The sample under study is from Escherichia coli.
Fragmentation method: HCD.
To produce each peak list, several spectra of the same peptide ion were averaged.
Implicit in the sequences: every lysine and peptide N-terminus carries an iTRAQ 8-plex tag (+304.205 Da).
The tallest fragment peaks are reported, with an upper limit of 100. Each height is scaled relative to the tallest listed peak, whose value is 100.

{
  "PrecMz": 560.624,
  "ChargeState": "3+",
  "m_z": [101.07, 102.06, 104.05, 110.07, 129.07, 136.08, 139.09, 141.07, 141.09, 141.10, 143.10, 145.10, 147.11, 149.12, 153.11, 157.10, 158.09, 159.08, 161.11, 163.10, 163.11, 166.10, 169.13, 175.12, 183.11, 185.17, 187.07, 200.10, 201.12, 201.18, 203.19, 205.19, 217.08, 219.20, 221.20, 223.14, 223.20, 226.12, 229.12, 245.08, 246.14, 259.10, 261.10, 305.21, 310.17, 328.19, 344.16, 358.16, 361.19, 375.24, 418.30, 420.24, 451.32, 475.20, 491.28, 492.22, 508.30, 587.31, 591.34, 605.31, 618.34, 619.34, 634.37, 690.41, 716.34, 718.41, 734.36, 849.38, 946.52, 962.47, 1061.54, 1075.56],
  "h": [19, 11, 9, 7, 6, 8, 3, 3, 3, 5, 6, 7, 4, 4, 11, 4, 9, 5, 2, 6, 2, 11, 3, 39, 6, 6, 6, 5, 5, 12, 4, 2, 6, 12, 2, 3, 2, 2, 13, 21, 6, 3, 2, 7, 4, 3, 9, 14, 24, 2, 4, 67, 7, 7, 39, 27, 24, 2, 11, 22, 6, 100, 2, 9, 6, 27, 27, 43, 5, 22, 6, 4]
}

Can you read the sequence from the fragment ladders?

The 3+ precursor ion, m/z 560.624, has neutral mass 1678.850 Da.

y series from the C-terminal end, starting value H2O + H+ (19.018):
y1 175.12: +156.10 = R
y(n) 361.19: +186.07 = a gap (could be W, or A + D, or E + G, in either order)
y(n) 492.22: +131.03 = M
y(n) 605.31: +113.09 = L/I
y(n) 734.36: +129.05 = E
y(n) 849.38: +115.02 = D
y(n) 962.47: +113.09 = L/I
y(n) 1061.54: +99.07 = V
Last y ion to whole peptide (MH+): 618.32 = an unresolved gap

Here is the b series, read from the N-terminus and starting from a proton (1.007):
b1 420.24: +419.23 = D with the terminal +304.21
b2 491.28: +71.04 = A
b3 619.34: +128.06 = Q
b4 718.41: +99.07 = V
b6 946.52: +228.11 = a gap (could be D + L/I, or E + V, or M + P, in either order)
b7 1075.56: +129.04 = E

Reading, N- to C-terminus: DAQVLDELM(186.07 Da)R (unresolved stretches are given as masses). L stands for leucine or isoleucine, which have the same mass.

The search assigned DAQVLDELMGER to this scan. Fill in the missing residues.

The gap of 186.07 is GE, calculated 186.064.
The peptide's calculated mass is 1678.850 Da.

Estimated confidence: almost certain, 99%
Ion assignments: b3 at 619.34, b1 at 420.24, y7 at 849.38, y1 at 175.12, b2 at 491.28, b4 at 718.41, y4 at 492.22, y6 at 734.36, y3 at 361.19, y5 at 605.31, y8 at 962.47, DE internal at 245.08, imm. Q at 101.07, LDE internal at 358.16, LD internal at 229.12, a3 at 591.34, imm. E at 102.06, a4 at 690.41, y3-17 at 344.16, imm. M at 104.05, y1-17 at 158.09, whole tag at 305.21, y4-17 at 475.20, GE internal at 187.07, y9 at 1061.54, DE-28 internal at 217.08, y6-18 at 716.34, b6 at 946.52, LD-28 internal at 201.12, AQ internal at 200.10, GE-28 internal at 159.08, b7 at 1075.56, VLD internal at 328.19